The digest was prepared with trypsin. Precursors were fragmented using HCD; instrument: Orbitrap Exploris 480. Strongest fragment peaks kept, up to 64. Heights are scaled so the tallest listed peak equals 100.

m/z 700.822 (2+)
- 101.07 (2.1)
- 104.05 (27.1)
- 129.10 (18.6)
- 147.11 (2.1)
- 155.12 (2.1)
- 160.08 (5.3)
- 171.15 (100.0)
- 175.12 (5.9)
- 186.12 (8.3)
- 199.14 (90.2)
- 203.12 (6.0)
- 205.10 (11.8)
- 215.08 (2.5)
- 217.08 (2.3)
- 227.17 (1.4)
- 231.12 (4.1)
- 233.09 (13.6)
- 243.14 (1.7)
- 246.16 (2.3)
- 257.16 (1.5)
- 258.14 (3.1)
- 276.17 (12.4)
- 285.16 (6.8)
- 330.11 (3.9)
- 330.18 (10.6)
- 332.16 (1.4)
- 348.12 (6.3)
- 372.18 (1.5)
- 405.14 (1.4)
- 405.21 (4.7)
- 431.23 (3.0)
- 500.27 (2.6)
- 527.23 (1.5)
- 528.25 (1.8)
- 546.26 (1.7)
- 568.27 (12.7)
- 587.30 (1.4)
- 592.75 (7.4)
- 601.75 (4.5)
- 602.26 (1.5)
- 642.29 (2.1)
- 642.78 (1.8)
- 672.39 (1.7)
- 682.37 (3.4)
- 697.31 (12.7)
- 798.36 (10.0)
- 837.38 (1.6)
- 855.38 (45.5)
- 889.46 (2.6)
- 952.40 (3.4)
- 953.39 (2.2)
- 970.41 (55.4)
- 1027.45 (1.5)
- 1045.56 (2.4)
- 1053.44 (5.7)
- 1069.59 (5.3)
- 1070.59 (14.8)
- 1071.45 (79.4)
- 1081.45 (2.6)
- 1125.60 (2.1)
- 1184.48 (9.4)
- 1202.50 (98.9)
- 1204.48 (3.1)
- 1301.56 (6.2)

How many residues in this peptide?
12 residues.

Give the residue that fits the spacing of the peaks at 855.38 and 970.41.
Taking the difference yields 115.03, in agreement with aspartate (D), residue mass 115.03.

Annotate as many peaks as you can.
{"Imm-M": 104.05, "a2+": 171.15, "y1+": 175.12, "b2+": 199.14, "internal VM-CO": 203.12, "internal MT-CO": 205.10, "internal MT-H2O": 215.08, "internal TD": 217.08, "internal VM": 231.12, "internal MT": 233.09, "y2+": 276.17, "internal MTD-H2O": 330.11, "b3+": 330.18, "internal VMT": 332.16, "internal MTD": 348.12, "internal MTDG": 405.14, "y3+": 405.21, "b4+": 431.23, "y9-H2O++": 527.23, "b5-H2O+": 528.25, "b5+": 546.26, "y4+": 568.27, "y10-H2O++": 592.75, "y10++": 601.75, "y5+": 697.31, "y6+": 798.36, "y7-H2O+": 837.38, "y7+": 855.38, "y8-H2O+": 952.40, "y8-NH3+": 953.39, "y8+": 970.41, "y9-H2O+": 1053.44, "y9+": 1071.45, "y10-H2O+": 1184.48, "y10+": 1202.50, "y11+": 1301.56}

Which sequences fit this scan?
VVMTDGTEYETR
Certainty: 99%
Runners-up: none close